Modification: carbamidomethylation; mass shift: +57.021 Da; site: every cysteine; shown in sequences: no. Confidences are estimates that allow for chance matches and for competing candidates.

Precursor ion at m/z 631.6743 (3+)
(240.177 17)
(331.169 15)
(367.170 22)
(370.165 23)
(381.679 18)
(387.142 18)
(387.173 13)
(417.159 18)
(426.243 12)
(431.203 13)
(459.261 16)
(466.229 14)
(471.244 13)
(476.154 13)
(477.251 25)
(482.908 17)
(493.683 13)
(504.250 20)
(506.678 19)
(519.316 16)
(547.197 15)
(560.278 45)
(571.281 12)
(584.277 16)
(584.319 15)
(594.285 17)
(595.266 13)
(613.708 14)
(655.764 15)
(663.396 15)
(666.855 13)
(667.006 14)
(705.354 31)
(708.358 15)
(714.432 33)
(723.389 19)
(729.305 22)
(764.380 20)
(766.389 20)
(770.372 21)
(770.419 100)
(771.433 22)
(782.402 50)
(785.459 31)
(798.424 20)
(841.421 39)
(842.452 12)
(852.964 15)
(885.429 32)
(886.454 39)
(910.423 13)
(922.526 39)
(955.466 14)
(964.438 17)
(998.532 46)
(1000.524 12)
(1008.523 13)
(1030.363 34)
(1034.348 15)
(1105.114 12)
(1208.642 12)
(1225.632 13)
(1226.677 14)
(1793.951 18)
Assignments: 560.278: y4, 764.380: b8-H2O, 770.419: y6, 782.402: b8, 852.964: y15-H2O 2+, 885.429: y7, 998.532: y8, 1208.642: y10-NH3, 1793.951: y16
Best hit: VAETGPLNLIDPIHEFK
P(correct): 90%
Modified residues: none | Formula: C87H137N21O26 | Intensity explained: 25% | From protein: Sterile alpha motif domain-containing protein 9-like (Samd9l, Q69Z37) | Location: 180-196 | Organism: Mus musculus | Measured neutral mass: 1892.001 Da | Residues whose order the peaks leave open: A2-N8, P12-I13, H14-K17

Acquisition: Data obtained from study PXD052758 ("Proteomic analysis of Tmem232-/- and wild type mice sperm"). Organism: Mus musculus. Conditions of this sample: material: sperm from caudal epididymis; time: 8 weeks old; multiplexed genotypes: Tmem232 knockout and wild type. enzyme=trypsin. Spectrometer: timsTOF Pro. Processing: isotope clusters collapsed and converted to charge 1; other peaks left as measured.